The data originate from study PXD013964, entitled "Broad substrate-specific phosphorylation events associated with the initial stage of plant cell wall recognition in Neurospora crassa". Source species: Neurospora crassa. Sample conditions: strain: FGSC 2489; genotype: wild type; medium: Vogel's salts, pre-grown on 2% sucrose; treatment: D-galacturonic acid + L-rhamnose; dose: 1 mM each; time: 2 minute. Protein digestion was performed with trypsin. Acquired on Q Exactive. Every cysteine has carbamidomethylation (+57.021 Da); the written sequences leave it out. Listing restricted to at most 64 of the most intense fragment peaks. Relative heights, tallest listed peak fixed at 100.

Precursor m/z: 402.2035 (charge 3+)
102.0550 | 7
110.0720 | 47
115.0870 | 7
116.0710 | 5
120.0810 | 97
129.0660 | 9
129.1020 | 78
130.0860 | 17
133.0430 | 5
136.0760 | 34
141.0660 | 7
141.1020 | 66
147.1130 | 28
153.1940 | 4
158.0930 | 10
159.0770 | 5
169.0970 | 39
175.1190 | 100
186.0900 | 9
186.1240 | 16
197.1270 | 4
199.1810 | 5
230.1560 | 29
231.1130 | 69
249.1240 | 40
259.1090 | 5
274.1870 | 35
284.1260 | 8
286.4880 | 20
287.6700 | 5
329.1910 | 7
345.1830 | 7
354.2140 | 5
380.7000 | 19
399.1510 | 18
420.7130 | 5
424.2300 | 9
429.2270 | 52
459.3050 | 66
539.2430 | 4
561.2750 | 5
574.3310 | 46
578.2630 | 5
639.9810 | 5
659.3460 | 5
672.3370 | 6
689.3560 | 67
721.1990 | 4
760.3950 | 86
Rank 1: EFAPADDGKVR
Certainty: 99%
Modified residues: none
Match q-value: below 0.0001
Peaks accounted for: 102.0550 = a1, 120.0810 = imm. F, 141.1020 = internal AP-CO, 158.0930 = y1-NH3, 169.0970 = internal AP, 175.1190 = y1, 186.1240 = internal GK, 230.1560 = y4^2, 249.1240 = a2, 259.1090 = b2-H2O, 274.1870 = y2, 284.1260 = internal PAD, 286.4880 = y8^3, 287.6700 = y5^2, 345.1830 = y6^2, 380.7000 = y7^2, 399.1510 = internal PADD, 420.7130 = y8-NH3^2, 429.2270 = y8^2, 459.3050 = y4, 574.3310 = y5, 672.3370 = y6-NH3, 689.3560 = y6, 760.3950 = y7